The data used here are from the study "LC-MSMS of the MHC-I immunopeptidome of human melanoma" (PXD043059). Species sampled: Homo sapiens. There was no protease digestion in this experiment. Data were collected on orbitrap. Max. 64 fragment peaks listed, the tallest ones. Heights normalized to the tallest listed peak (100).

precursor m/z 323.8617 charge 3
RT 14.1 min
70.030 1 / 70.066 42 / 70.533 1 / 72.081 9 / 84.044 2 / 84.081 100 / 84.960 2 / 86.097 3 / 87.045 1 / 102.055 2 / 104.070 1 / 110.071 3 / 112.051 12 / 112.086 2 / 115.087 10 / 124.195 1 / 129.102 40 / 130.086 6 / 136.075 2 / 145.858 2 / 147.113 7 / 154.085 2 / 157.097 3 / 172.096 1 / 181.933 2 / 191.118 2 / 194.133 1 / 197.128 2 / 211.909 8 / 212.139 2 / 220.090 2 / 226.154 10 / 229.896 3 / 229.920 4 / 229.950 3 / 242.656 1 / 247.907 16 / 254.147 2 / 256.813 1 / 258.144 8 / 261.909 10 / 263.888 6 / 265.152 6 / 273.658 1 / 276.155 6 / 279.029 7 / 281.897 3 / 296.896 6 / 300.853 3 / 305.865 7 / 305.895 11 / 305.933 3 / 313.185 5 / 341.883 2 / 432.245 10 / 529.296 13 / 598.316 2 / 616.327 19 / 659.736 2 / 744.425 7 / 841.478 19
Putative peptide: KPKSPGVEK [near certain]
Precursor error: -2.3 ppm
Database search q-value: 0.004
From protein: Putative Polycomb group protein ASXL2 (ASXL2, Q76L83)
Stretches of unproven order: G6-V7
Interpreted peaks:
70.07	imm. P
72.08	imm. V
84.04	imm. E-H2O
84.08	imm. K-NH3
102.06	imm. E
129.10	y1-H2O
130.09	y1-NH3
147.11	y1
212.14	b4-H2O++
226.15	b2
254.15	int. PGV
258.14	y2-H2O
265.15	y5++
276.16	y2
313.19	int. PKS
432.25	y4
529.30	y5
598.32	y6-H2O
616.33	y6
744.43	y7
841.48	y8